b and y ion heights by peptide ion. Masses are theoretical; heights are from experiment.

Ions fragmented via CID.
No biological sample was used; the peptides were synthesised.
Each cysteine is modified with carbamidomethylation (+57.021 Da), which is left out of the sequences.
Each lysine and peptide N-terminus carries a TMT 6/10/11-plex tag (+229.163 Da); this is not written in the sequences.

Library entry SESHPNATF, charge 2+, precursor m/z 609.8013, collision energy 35
(267.13,10) [y2]
(335.67,30) [b4^2]
(338.17,10) [y3]
(384.20,110) [b5^2]
(441.22,559) [b6^2]
(446.24,100) [b2]
(476.74,849) [b7^2]
(527.26,539) [b8^2]
(533.28,80) [b3]
(549.27,490) [y5]
(670.34,999) [b4]
(767.39,10) [b5]
(773.36,50) [y7]
(881.43,20) [b6]
(952.47,20) [b7]

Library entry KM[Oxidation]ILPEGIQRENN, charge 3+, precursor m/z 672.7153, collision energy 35
(294.22,125) [b1^2]
(367.74,250) [b2^2]
(424.28,375) [b3^2]
(480.82,999) [b4^2]
(528.76,250) [y9^2]
(585.30,250) [y10^2]
(587.43,375) [b1]
(593.87,375) [b6^2]
(622.38,375) [b7^2]
(660.31,250) [y5]
(742.95,125) [b9^2]
(830.41,375) [y7]
(942.54,250) [b12^2]
(960.63,125) [b4]
(1056.51,749) [y9]
(1057.68,500) [b5]

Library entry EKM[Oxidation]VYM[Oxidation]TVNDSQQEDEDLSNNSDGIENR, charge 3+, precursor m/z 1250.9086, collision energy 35
(418.20,100) [y3]
(531.29,75) [y4]
(563.32,50) [b5^2]
(588.31,824) [y5]
(636.84,50) [b6^2]
(687.36,50) [b7^2]
(703.34,100) [y6]
(716.47,50) [b2]
(736.90,150) [b8^2]
(790.37,175) [y7]
(793.92,100) [b9^2]
(851.43,549) [b10^2]
(863.51,50) [b3]
(894.95,100) [b11^2]
(904.41,200) [y8]
(917.89,50) [y16^2]
(958.98,200) [b12^2]
(962.57,75) [b4]
(981.92,50) [y17^2]
(1018.45,300) [y9]
(1023.01,175) [b13^2]
(1087.53,325) [b14^2]
(1105.49,699) [y10]
(1125.64,100) [b5]
(1139.97,50) [y20^2]
(1145.04,475) [b15^2]
(1209.56,375) [b16^2]
(1218.57,999) [y11]
(1267.08,450) [b17^2]
(1272.67,75) [b6]
(1323.62,624) [b18^2]
(1333.60,350) [y12]
(1367.14,125) [b19^2]
(1373.72,50) [b7]
(1424.16,200) [b20^2]
(1444.61,125) [y25^2]
(1462.64,500) [y13]
(1472.79,200) [b8]
(1481.18,125) [b21^2]
(1518.13,50) [y26^2]
(1524.69,125) [b22^2]
(1577.67,300) [y14]
(1582.21,774) [b23^2]
(1586.83,75) [b9]
(1610.72,50) [b24^2]
(1667.26,175) [b25^2]
(1696.76,75) [y27^2]
(1701.86,150) [b10]
(1706.71,225) [y15]
(1731.78,125) [b26^2]
(1788.89,250) [b11]
(1834.77,100) [y16]
(1916.95,50) [b12]
(1962.83,25) [y17]

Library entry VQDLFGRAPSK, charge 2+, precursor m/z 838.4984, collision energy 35
(329.24,190) [b1]
(376.28,320) [y1]
(457.30,140) [b2]
(463.31,30) [y2]
(496.30,20) [y7^2]
(523.30,140) [b7^2]
(552.84,689) [y8^2]
(558.82,40) [b8^2]
(560.36,360) [y3]
(572.32,999) [b3]
(607.35,10) [b9^2]
(610.35,70) [y9^2]
(631.40,290) [y4]
(650.86,50) [b10^2]
(674.38,100) [y10^2]
(685.41,200) [b4]
(832.48,30) [b5]
(844.52,130) [y6]
(889.50,60) [b6]
(991.59,210) [y7]
(1045.60,240) [b7]
(1104.67,859) [y8]
(1116.64,150) [b8]
(1219.70,160) [y9]
(1300.72,120) [b10]
(1347.76,200) [y10]

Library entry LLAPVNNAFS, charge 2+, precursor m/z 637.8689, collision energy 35
(253.12,158) [y2]
(343.25,105) [b1]
(456.34,263) [b2]
(527.38,999) [b3]
(552.24,105) [y5]
(723.50,210) [b5]
(748.36,631) [y7]
(819.40,263) [y8]
(837.54,53) [b6]
(932.48,53) [y9]
(951.58,105) [b7]
(1022.62,631) [b8]

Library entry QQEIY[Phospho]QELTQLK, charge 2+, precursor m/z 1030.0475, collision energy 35
(358.23,440) [b1]
(376.28,809) [y1]
(486.29,460) [b2]
(489.36,539) [y2]
(615.33,999) [b3]
(617.42,420) [y3]
(718.47,889) [y4]
(722.89,10) [y9^2]
(728.41,709) [b4]
(831.55,719) [y5]
(851.44,50) [y11^2]
(960.59,400) [y6]
(971.44,999) [b5]
(1088.65,360) [y7]
(1099.50,330) [b6]
(1228.54,709) [b7]
(1331.68,539) [y8]
(1341.63,559) [b8]
(1442.68,110) [b9]
(1444.77,450) [y9]
(1570.74,250) [b10]
(1573.81,30) [y10]
(1683.82,599) [b11]
(1701.87,90) [y11]

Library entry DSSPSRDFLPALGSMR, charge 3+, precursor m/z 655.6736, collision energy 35
(282.15,10) [y5^2]
(306.16,20) [y2]
(345.20,172) [b1]
(366.20,61) [y7^2]
(393.19,20) [y3]
(422.74,20) [y8^2]
(430.23,111) [b6^2]
(432.23,40) [b2]
(450.21,81) [y4]
(487.74,575) [b7^2]
(496.27,10) [y9^2]
(519.26,192) [b3]
(553.79,30) [y10^2]
(561.27,161) [b8^2]
(563.30,151) [y5]
(616.31,131) [b4]
(617.82,282) [b9^2]
(631.84,91) [y11^2]
(634.33,383) [y6]
(666.34,81) [b10^2]
(675.35,40) [y12^2]
(701.86,444) [b11^2]
(703.35,141) [b5]
(723.88,71) [y13^2]
(731.39,767) [y7]
(758.40,282) [b12^2]
(767.40,101) [y14^2]
(786.91,313) [b13^2]
(810.91,999) [y15^2]
(830.43,394) [b14^2]
(844.47,111) [y8]
(859.45,61) [b6]
(895.95,222) [b15^2]
(974.47,20) [b7]
(991.54,232) [y9]
(1106.57,121) [y10]
(1121.54,20) [b8]
(1234.63,40) [b9]